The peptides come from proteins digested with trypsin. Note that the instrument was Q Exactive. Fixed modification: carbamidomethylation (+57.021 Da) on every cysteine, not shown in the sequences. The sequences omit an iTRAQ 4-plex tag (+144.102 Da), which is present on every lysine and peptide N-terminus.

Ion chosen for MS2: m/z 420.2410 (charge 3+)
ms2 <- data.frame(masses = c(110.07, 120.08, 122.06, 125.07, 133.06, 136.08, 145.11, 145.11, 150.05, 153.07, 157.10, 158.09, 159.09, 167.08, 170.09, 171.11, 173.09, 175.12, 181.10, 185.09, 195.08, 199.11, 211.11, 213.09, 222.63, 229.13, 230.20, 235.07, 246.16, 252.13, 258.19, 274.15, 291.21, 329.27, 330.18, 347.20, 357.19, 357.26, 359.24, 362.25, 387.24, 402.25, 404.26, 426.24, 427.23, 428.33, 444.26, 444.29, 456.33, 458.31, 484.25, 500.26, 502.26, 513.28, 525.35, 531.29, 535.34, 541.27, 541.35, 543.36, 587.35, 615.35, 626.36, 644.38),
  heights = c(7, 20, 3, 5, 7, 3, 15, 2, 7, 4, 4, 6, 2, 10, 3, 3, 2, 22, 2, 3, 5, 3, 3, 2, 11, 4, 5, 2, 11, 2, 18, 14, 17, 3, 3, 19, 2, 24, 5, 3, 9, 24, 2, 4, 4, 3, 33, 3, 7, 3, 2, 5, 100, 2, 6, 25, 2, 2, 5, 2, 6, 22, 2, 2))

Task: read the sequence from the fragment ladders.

The precursor's neutral mass is 1257.701 Da, given m/z 420.2410 and charge 3+.

From a start of water plus a proton (19.018), the y ions read from the C-terminal end:
y1 175.12: +156.10 = R
y2 246.16: +71.04 = A
y3 347.20: +101.04 = T
y4 444.26: +97.06 = P
y5 531.29: +87.03 = S
y6 644.38: +113.09 = L/I
Step from the last y ion to MH+: 614.33 = a stretch of undetermined residues

b series, reading in from the N-terminus, initial value a proton (1.007):
b1 274.15: +273.14 = E with the terminal +144.10
b2 387.24: +113.09 = L/I
b3 502.26: +115.02 = D
b4 615.35: +113.09 = L/I

Sequence matched: ELDLLSPTAR (theoretical mass 1257.705 Da). Telling L from I takes more than these masses.

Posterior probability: 99%
Peak annotations:
tag ion 145.11
internal SP-CO 157.10
y1-NH3 158.09
internal SP-H2O 167.08
internal PT-CO 171.11
internal TA 173.09
y1 175.12
internal PT-H2O 181.10
internal SP 185.09
internal PT 199.11
y4^2 222.63
y2-NH3 229.13
y2 246.16
b1 274.15
y3-NH3 330.18
y3 347.20
a2 359.24
b2 387.24
y4-H2O 426.24
y4-NH3 427.23
y4 444.26
b3-H2O 484.25
b3 502.26
y5-H2O 513.28
y5 531.29
a4 587.35
b4 615.35
y6-H2O 626.36
y6 644.38